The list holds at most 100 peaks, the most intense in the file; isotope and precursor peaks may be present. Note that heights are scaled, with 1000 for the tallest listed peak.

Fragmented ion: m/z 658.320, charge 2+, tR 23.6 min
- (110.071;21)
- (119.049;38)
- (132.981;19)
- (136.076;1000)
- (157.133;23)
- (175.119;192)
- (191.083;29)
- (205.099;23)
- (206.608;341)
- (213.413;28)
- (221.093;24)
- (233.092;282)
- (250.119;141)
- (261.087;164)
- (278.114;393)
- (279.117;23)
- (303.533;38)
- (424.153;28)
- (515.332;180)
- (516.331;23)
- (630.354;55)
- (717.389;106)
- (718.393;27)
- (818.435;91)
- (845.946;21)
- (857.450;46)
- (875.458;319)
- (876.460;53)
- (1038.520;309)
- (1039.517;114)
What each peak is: 175.119 -> y(1) +R; 515.332 -> y(4) +QIV; 630.354 -> y(5) +D; 717.389 -> y(6) +S; 818.435 -> y(7) +T; 875.458 -> y(8) +G; 1038.520 -> y(9) +Y; 278.114 -> b(2) +YN; 857.450 -> y(8)-H2O; 261.087 -> b(2)-NH3; 424.153 -> b(3)-NH3; 250.119 -> a(2); 221.093 -> int YG; 136.076 -> imm. Y; 279.117 -> b(2)+i; 516.331 -> y(4)+i; 718.393 -> y(6)+i; 876.460 -> y(8)+i; 1039.517 -> y(9)+i
Ranked matches:
- YNYGTSDQIVR (confidence 0.99)
Modifications: none | Monoisotopic mass: 1314.6204 Da | Intensity explained: 79% | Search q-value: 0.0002 | Protein: 5'-3' exonuclease (PFDSM3638_05850, A0A5C0XQ57) | Protein positions: 88-98 | Residues whose order the peaks leave open: Y1-N2, Q8-V10

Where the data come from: The sample comes from Pyrococcus furiosus. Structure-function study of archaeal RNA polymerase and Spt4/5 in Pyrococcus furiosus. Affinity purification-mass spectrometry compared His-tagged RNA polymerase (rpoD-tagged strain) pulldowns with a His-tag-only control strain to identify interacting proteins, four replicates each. The sample: strain: HisOnly; material: His-tag affinity eluate from cell lysate; genotype: plasmid expressing 6xHis-tag only; treatment: pulldown bait: His-tag only (control); time: 12 hours growth; medium: half-strength SME with yeast extract, peptone, pyruvate; setting: 95 °C, anaerobic. Protease used: trypsin. Data acquired on Q Exactive HF.